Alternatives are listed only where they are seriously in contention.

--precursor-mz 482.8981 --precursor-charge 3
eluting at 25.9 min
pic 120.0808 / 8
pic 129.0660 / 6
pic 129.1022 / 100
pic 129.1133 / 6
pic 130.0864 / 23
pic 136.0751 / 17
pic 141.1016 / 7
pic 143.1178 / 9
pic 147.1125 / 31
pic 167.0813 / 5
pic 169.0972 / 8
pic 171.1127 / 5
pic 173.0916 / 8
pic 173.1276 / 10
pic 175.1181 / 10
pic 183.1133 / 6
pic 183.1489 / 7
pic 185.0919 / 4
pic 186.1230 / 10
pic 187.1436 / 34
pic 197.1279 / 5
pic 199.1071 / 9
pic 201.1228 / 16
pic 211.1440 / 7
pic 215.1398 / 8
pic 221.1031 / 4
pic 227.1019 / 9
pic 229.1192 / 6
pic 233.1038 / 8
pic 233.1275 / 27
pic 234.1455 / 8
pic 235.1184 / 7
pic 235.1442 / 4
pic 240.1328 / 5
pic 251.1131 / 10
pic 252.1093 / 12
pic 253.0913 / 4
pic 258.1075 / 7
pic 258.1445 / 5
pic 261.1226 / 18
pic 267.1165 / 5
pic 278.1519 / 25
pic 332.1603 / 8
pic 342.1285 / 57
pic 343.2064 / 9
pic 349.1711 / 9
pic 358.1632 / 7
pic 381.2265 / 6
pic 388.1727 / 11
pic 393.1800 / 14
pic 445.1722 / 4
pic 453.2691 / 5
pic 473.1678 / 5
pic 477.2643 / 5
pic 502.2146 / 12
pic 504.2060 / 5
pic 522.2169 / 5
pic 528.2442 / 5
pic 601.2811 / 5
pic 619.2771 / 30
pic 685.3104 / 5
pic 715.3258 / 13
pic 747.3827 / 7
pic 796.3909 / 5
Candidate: (+26)-SHHNVGGLPEDMK, probability 90%
Theoretical neutral mass: 1445.6721 Da
Precursor error: +0.2 ppm
Explained intensity: 50%
From protein: GMP synthase [glutamine-hydrolyzing] (guaA, B4EY59)
Protein positions: 357-369
Protein's organism: Proteus mirabilis
Neutral mass: 1445.672 Da
Stretches of unproven order: S1-H2
Fragment annotation:
| m/z | ion |
|---|---|
| 129.1022 | y1-H2O |
| 342.1285 | int PED |
| 147.1125 | y1 |
| 619.2771 | y5 |
| 278.1519 | y2 |
| 130.0864 | y1-NH3 |
| 261.1226 | y2-NH3 |
| 393.1800 | y3 |
| 715.3258 | b7 |
| 502.2146 | b4 |
| 388.1727 | b3 |
| 251.1131 | b2 |
| 233.1038 | b2-H2O |
| 358.1632 | b7^2+ |
| 601.2811 | b5 |
| 473.1678 | int PEDM |
| 504.2060 | y4-H2O |
| 522.2169 | y4 |

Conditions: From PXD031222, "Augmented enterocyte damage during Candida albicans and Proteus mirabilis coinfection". The study covers Candida albicans and Proteus mirabilis HI4320. Pellets were bead-beaten in SDS lysis buffer; supernatants were concentrated on C4 SPE. Proteins were reduced, alkylated, acetone-precipitated and digested with trypsin/LysC. Nano-LC on a 50 cm C18 column, positive ESI, Q Exactive HF data-dependent Top15 HCD, label-free. The sample: strain: HI4320; medium: KBM cell culture medium; treatment: none (unconditioned medium); time: 5 h. enzyme=trypsin. For these measurements the instrument was Q Exactive HF.